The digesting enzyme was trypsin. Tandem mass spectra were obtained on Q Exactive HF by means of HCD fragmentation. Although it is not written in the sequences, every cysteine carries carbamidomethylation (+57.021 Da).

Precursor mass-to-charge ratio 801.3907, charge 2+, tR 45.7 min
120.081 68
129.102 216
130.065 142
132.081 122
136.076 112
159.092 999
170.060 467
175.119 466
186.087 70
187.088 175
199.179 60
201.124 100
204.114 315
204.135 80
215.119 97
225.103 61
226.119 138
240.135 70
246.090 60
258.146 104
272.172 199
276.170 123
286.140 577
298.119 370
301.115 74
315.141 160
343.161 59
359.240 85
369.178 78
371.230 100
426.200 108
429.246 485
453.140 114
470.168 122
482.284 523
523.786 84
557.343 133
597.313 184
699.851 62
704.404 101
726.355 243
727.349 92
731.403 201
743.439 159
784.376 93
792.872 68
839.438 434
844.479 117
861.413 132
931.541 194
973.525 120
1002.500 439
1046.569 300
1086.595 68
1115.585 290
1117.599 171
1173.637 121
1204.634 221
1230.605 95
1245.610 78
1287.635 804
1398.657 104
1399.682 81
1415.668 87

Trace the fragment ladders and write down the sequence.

The precursor appears at m/z 801.3907 with charge 2+; its neutral mass is 1600.767 Da.

The y ions, taken from the C-terminus, build up from water plus a proton (19.018):
y1 175.119: +156.101 = R
y ion 482.284: +307.165 = a gap (residues unknown)
y ion 597.313: +115.029 = D
y ion 726.355: +129.042 = E
y ion 839.438: +113.083 = L/I
y ion 1002.500: +163.062 = Y
y ion 1115.585: +113.085 = L/I
y ion 1230.605: +115.020 = D
y ion 1287.635: +57.030 = G
The whole peptide (MH+) lies 314.14 above the last y ion, matching a gap that fits Q + W (order open)

From these steps alone: [314.14 Da]GDLYLED[307.165 Da]R. Each L may be isoleucine.

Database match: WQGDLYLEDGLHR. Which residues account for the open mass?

WQ weighs 314.138, for the gap of 314.14.
GLH weighs 307.164, for the gap of 307.165.
Calculated mass 1600.763 Da; observed 1600.767 Da.

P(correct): 99%
Peak assignments:
136.08: imm. Y
159.09: imm. W
175.12: y1
186.09: QG internal
286.14: GDL internal
298.12: b2-NH3
301.12: QGD internal
470.17: b4-NH3
482.28: y4
597.31: y5
726.36: y6
792.87: prec-NH3(2+)
839.44: y7
1002.50: y8
1115.59: y9
1230.61: y10
1287.64: y11
1398.66: y12-NH3